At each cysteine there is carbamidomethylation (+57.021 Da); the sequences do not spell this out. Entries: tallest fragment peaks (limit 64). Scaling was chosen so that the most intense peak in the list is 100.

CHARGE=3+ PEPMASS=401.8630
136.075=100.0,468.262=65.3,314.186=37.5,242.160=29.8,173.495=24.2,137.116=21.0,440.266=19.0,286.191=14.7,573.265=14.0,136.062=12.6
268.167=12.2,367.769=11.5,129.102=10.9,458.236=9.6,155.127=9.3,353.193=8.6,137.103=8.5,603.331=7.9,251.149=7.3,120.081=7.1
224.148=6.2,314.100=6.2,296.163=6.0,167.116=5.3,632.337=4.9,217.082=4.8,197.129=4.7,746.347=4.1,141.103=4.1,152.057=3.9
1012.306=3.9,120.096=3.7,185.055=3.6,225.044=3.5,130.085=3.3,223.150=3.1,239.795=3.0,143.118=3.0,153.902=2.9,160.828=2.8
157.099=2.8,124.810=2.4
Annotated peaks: Y immonium (136.075); b4 (468.262); b2 (314.186); y2 (242.160); y1-H2O (137.116); a4 (440.266); a2 (286.191); y5 (573.265); y4 (458.236); y1 (155.127); y3-H2O (353.193); F immonium (120.081); y2-H2O (224.148); internal-SE (217.082); b6 (746.347)
Possible peptides: {"R(+10)FPGYDSESK(+8)": "99%"}
Mass error: -1.2 ppm; Explained intensity: 68%; Bond coverage: 6 of 9; Organism: Homo sapiens; Neutral mass: 1202.567 Da

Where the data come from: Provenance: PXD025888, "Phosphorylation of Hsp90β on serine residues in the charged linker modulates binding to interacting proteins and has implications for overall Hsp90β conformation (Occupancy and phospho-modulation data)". Biological source: Homo sapiens. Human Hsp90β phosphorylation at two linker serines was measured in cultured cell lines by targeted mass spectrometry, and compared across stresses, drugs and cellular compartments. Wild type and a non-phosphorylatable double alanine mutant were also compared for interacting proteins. Mass spectrometer used: Orbitrap Fusion.